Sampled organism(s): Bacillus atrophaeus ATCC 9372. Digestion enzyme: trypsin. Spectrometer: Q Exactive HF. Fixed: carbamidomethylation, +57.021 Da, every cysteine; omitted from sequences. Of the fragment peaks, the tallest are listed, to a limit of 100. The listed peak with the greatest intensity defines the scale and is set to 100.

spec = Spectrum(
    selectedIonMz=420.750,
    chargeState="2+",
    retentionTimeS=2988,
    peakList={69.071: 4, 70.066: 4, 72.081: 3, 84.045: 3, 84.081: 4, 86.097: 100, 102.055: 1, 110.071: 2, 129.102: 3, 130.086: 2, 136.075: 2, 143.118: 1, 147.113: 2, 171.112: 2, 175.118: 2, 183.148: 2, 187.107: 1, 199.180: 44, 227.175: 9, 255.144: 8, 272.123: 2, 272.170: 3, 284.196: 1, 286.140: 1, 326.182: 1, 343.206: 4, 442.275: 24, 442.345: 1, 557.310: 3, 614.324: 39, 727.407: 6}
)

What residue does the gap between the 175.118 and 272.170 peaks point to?
Gap: 97.052 | Match: proline (P) | Residue mass: 97.053

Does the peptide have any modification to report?
No.

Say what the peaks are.
imm(L/I) at 86.097, a2+ at 199.180, y6+ at 614.324, y4+ at 442.275, b2+ at 227.175, y2-NH3+ at 255.144, y7+ at 727.407, imm(P) at 70.066, y3+ at 343.206, imm(V) at 72.081, y2+ at 272.170, y1+ at 175.118, internal LG at 171.112, internal GDV at 272.123, y3-NH3+ at 326.182, b3+ at 284.196, internal LGD at 286.140, internal LG-CO at 143.118

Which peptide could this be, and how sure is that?
* ILGDVAPR (prob. 99%)

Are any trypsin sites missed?
It has none.

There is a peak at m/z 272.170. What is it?
m/z 272.170 is due to y2+, that is, the last 2 residues (PR), charge 1+.